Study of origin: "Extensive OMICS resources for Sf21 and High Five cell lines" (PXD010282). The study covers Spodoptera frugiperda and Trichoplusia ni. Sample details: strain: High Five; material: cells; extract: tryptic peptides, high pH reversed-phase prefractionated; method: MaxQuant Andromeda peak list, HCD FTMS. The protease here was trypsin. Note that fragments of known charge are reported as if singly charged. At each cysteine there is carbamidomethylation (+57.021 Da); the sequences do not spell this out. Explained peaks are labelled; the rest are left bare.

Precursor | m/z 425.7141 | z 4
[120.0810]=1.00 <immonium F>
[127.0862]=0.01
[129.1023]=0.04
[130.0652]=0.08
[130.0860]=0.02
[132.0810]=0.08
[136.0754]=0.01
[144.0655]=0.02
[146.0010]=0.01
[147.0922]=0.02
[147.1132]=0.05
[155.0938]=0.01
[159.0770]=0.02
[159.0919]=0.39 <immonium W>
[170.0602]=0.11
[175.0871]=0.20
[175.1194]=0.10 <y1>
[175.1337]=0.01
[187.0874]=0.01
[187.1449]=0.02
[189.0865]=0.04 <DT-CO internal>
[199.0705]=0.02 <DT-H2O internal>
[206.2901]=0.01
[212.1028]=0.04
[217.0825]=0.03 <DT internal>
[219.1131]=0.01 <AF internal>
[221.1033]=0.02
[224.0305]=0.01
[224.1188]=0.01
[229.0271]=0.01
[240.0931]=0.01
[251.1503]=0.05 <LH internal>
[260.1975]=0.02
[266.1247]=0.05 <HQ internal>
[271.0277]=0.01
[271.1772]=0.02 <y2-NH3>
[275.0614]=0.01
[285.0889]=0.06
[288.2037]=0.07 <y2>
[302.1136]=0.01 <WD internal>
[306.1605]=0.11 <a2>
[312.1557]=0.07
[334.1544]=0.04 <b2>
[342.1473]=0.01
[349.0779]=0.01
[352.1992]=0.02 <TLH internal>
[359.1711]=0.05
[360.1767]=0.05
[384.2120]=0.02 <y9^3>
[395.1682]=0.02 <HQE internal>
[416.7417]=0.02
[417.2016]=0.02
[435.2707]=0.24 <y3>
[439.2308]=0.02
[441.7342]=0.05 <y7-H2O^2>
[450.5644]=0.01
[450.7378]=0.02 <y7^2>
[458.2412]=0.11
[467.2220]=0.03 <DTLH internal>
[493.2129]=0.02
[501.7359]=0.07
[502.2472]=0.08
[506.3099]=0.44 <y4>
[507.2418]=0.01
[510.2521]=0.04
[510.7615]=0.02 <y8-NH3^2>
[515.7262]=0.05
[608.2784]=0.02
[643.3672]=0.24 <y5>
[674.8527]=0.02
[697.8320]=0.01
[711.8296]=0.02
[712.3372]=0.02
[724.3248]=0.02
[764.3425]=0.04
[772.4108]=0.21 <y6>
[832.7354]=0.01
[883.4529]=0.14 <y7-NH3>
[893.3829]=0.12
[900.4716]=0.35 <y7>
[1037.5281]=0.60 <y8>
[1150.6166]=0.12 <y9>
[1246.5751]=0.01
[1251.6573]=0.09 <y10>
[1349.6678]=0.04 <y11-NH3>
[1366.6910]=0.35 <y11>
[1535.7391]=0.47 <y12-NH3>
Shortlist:
#1 FWDTLHQEHAFLR (99%)
PTMs: none; Theoretical neutral mass: 1698.8267 Da; Precursor mass error: +0.4 ppm; Matched intensity: 74%; Species: Trichoplusia ni